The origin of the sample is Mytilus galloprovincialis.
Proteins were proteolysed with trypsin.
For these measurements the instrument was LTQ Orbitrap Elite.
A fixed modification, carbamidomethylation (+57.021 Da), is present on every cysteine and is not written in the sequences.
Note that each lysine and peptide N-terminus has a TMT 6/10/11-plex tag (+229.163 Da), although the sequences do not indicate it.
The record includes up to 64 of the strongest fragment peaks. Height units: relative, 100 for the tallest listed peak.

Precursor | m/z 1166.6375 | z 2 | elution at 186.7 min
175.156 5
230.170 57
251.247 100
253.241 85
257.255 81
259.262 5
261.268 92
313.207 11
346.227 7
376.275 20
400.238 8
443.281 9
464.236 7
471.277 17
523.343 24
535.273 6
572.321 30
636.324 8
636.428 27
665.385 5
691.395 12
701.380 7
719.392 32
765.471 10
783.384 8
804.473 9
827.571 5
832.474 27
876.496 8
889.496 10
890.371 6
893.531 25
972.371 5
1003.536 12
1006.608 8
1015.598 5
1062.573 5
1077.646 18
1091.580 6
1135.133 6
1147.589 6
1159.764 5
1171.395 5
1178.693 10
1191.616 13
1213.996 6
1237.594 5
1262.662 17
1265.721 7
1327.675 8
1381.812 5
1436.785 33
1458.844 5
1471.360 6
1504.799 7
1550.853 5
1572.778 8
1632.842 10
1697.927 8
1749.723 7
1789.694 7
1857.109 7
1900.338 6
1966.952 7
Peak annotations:
- y1, 376.275
- y2, 523.343
- y3, 636.428
- y4, 765.471
- y5, 893.531
- y6, 1006.608
- y7, 1077.646
- y8, 1178.693
- y9, 1265.721
- y11, 1436.785
- b2, 464.236
- b3, 535.273
- b4, 636.324
- b5, 783.384
- y5-NH3, 876.496
- b2-CH4SO, 400.238
- b3-CH4SO, 471.277
- b4-CH4SO, 572.321
- b5-CH4SO, 719.392
- b6-CH4SO, 832.474
- b7-CH4SO, 889.496
- b8-CH4SO, 1003.536
- b10-CH4SO, 1191.616
- b10-H2O, 1237.594
- b11-CH4SO, 1262.662
- b14-CH4SO, 1632.842
- cleaved tag, 230.170
Ranking:
1. M[Oxidation]SATFIGNSTAIQEIFK | 0.50
2. M[Oxidation]SATFIGNSTAIQELFK | 0.50
The sequence fits with Ile and with Leu.